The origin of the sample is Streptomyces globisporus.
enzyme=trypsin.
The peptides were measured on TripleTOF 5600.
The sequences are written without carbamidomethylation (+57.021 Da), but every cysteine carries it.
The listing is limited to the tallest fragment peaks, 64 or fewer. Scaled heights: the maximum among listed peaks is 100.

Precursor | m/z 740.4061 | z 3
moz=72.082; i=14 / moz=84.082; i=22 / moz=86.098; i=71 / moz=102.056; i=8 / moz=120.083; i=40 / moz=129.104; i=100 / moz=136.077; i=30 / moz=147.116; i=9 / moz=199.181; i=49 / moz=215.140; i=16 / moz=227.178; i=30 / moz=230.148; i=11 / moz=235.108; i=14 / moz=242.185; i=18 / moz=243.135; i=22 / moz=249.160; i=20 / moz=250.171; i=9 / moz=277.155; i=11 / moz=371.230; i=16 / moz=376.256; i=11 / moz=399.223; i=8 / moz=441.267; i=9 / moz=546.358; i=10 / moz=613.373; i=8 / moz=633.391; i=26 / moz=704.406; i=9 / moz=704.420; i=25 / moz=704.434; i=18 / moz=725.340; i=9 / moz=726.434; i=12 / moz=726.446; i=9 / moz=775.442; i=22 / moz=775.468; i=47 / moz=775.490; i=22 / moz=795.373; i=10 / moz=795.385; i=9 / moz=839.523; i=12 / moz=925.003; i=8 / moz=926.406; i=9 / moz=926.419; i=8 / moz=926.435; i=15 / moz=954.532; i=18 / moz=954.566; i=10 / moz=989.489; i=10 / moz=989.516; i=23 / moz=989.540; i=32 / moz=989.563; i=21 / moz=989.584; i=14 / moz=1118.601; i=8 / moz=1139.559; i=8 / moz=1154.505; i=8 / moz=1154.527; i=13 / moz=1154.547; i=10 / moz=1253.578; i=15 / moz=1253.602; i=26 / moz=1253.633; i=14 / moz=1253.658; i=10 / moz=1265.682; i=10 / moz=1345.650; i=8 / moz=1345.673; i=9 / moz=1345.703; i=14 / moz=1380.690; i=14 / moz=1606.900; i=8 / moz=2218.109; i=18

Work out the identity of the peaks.
72.08 imm(V); 84.08 imm(K-NH3); 86.10 imm(L/I); 102.06 imm(E); 120.08 imm(F); 129.10 y1-H2O; 242.19 b2; 371.23 b3; 376.26 y3; 546.36 y5; 633.39 y6; 704.43 y7; 726.43 b6; 775.47 y8; 839.52 b7; 925.00 y17(2+); 954.57 b8; 989.52 y18(2+); 989.56 y10; 1118.60 y11; 1265.68 y12; 1345.70 b11; 1380.69 y13; 1606.90 y15

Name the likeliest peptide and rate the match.
  LKELELIDFEDVAASGLTKK	near certain
Another precursor seems to contribute: LIVDLMYEGGLEK, 2+, precursor 740.40. Ions: 795.39 y7; 926.44 y8; 1154.55 y10; 1253.60 y11